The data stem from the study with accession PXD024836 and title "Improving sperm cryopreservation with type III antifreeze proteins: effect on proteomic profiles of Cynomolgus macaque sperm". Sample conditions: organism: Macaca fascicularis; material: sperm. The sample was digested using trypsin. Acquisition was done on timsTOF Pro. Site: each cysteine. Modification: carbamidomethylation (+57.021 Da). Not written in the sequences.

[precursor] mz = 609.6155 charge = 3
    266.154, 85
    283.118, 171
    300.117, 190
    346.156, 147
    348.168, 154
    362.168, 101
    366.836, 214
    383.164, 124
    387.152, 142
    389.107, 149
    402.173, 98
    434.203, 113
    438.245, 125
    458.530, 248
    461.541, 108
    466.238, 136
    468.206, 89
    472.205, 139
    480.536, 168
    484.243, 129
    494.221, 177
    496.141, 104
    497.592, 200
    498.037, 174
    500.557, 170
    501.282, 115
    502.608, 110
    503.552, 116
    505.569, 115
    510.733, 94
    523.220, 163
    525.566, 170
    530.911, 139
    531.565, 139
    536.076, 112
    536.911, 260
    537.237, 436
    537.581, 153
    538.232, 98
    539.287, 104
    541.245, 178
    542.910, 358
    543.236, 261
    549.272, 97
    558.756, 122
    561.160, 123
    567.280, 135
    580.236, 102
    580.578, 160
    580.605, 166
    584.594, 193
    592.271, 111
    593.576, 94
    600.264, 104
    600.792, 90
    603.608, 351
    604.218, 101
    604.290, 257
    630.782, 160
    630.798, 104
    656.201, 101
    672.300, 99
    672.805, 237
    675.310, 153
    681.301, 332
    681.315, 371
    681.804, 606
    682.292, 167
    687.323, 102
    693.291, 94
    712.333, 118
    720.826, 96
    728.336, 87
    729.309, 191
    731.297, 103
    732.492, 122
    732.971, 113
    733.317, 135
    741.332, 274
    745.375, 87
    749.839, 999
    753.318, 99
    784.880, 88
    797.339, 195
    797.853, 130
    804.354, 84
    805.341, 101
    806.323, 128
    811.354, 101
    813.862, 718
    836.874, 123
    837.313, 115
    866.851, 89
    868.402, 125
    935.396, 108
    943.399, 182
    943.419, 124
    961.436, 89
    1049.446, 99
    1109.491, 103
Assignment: SIQHTYHVDANDRDR
Probability: 90%
Modified residues: none | Elemental formula: C75H115N27O27 | Calculated mass: 1825.8456 Da | Error: -11.4 ppm | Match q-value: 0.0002 | Observed mass: 1825.825 Da | Residues the ladder does not order: Y6-H7, V8-D9, N11-R15
Peak assignments: 402.173 -> int(HTY), 434.203 -> b7^2+, 438.245 -> a4, 466.238 -> b4, 472.205 -> y8-NH3^2+, 539.287 -> a5, 541.245 -> b9^2+, 542.910 -> y13^3+, 549.272 -> b5-H2O, 567.280 -> b5, 580.605 -> y14^3+, 603.608 -> precursor-H2O^3+, 630.782 -> y10^2+, 672.300 -> y11-H2O^2+, 672.805 -> y11-NH3^2+, 675.310 -> y5, 681.315 -> y11^2+, 682.292 -> b12-H2O^2+, 712.333 -> b6-H2O, 728.336 -> y6-H2O, 729.309 -> y6-NH3, 741.332 -> y12-NH3^2+, 749.839 -> y12^2+, 805.341 -> y13-NH3^2+, 813.862 -> y13^2+, 943.419 -> y8-NH3